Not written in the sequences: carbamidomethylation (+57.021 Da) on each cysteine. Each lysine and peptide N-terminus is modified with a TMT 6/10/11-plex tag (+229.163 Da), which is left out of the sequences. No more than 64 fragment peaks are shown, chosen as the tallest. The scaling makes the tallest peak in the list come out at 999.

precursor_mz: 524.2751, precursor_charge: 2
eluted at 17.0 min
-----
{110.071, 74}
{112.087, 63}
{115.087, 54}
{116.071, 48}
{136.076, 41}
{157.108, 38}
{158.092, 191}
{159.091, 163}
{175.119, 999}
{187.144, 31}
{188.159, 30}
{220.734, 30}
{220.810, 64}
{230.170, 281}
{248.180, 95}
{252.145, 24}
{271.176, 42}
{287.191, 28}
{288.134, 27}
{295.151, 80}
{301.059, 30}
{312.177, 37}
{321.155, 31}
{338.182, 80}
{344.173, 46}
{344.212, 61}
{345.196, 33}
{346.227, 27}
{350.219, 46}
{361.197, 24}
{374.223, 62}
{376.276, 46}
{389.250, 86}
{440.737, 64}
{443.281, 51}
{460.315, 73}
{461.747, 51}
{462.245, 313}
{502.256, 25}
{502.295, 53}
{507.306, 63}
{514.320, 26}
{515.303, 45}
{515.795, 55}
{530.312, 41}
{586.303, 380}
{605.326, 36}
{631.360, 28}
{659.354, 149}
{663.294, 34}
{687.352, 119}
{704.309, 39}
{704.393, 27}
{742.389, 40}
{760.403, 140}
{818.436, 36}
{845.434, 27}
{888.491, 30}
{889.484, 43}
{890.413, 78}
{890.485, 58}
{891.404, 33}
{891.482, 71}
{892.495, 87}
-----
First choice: GSPDTWR
Confidence: 0.90
Chemical formula: C43[13C]4H71N12[15N]O14
Precursor error: +0.8 ppm
Explained intensity: 56%
Bond coverage: 5 of 6
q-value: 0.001
Precursor neutral mass: 1046.536 Da
Stretches of unproven order: P3-D4
Peak identities:
y1 175.119
y2 361.197
y3 462.245
b1 287.191
b2 374.223
b4 586.303
b5 687.352
y1-H2O 157.108
y1-NH3 158.092
y2-NH3 344.173
a2 346.227
a3 443.281
a5 659.354
internal TW 288.134
R-NH3 immonium 112.087
W immonium 159.091
cleaved tag 230.170

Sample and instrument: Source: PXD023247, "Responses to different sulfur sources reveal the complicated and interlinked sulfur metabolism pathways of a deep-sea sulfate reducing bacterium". This one is from Oceanidesulfovibrio marinus. Sample details: run type: fraction series; strain: CS1; material: cells. Protease used: trypsin. Instrument: Q Exactive Plus, HCD.